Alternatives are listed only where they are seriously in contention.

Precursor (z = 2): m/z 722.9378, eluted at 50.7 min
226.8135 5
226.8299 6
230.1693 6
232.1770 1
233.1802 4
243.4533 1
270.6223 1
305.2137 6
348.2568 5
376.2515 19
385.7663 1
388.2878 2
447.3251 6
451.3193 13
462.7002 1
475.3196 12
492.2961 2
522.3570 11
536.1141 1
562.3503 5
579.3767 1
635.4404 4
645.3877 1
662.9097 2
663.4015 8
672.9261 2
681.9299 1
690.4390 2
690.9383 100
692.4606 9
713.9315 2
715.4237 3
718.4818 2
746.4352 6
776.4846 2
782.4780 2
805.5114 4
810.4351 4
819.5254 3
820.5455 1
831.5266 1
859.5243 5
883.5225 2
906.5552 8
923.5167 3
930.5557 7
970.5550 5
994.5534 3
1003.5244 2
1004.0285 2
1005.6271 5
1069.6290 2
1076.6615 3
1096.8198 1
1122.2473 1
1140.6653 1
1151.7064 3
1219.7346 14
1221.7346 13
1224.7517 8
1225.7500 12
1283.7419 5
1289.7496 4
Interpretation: [+304.2071]-AVSTM[+15.9949]IAK[+304.2071] [very high]
Theoretical neutral mass: 1443.8616 Da
Share of listed intensity explained: 66%
Fragment assignments:
m/z 690.9383: prec-CH4SO 2+
m/z 376.2515: b1
m/z 451.3193: y1
m/z 475.3196: b2
m/z 522.3570: y2
m/z 906.5552: y6-CH4SO
m/z 663.4015: b4
m/z 930.5557: b7-CH4SO
m/z 746.4352: b5-CH4SO
m/z 447.3251: a2
m/z 305.2137: intact tag
m/z 562.3503: b3
m/z 859.5243: b6-CH4SO
m/z 970.5550: y6
m/z 348.2568: a1
m/z 1005.6271: y7-CH4SO
m/z 635.4404: y3
m/z 810.4351: b5
m/z 923.5167: b6
m/z 819.5254: y5-CH4SO
m/z 994.5534: b7
m/z 713.9315: prec-H2O 2+
m/z 782.4780: y4
m/z 718.4818: y4-CH4SO
m/z 1069.6290: y7
m/z 883.5225: y5
m/z 645.3877: b4-H2O

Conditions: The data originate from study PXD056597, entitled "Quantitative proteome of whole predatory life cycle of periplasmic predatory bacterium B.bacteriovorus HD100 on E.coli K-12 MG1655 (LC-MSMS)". Sample source (organism): Bdellovibrio bacteriovorus HD100. Digested with trypsin. Run on Orbitrap Fusion Lumos.